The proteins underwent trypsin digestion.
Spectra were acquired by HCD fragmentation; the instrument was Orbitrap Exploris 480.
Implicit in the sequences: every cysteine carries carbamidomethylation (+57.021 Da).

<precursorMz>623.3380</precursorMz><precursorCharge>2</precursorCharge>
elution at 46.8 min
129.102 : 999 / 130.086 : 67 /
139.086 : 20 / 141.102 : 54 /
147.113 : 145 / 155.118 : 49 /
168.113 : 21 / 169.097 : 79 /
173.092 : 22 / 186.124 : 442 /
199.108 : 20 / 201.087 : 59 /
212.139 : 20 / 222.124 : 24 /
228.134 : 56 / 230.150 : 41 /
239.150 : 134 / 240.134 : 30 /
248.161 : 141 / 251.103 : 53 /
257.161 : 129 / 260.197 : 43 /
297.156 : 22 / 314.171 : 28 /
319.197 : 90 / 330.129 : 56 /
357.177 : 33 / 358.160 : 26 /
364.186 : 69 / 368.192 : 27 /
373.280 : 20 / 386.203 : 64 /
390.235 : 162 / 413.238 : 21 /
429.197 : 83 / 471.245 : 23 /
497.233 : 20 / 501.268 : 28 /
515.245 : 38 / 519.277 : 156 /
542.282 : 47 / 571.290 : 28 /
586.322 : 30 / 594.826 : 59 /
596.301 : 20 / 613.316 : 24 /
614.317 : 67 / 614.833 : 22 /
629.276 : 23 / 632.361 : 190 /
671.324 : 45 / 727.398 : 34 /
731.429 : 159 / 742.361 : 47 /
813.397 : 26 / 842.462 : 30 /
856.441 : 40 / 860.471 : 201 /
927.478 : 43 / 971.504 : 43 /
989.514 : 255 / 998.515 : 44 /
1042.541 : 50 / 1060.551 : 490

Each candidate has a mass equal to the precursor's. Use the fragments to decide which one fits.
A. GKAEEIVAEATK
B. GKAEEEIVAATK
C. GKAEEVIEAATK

It is C, GKAEEVIEAATK. Matches among the b and y ions: 16 for A, 16 for B and 20 for C.

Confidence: 0.99
Matched peaks:
y1-H2O	129.102
y1-NH3	130.086
y1	147.113
b2-H2O	168.113
b2-NH3	169.097
int AT	173.092
b2	186.124
int AE	201.087
y2-H2O	230.150
b3-H2O	239.150
b3-NH3	240.134
y2	248.161
b3	257.161
int IEA	314.171
y3	319.197
int AEE	330.129
int EEV	358.160
b4-H2O	368.192
b4	386.203
y4	390.235
int VIEA	413.238
int AEEV	429.197
int EEVI	471.245
b5-H2O	497.233
y5-H2O	501.268
b5	515.245
y5	519.277
a6	586.322
y11(2+)	594.826
b6-H2O	596.301
b6	614.317
y6	632.361
b7	727.398
y7	731.429
y8-H2O	842.462
b8	856.441
y8	860.471
b9	927.478
y9-H2O	971.504
y9	989.514
b10	998.515
y10-H2O	1042.541
y10	1060.551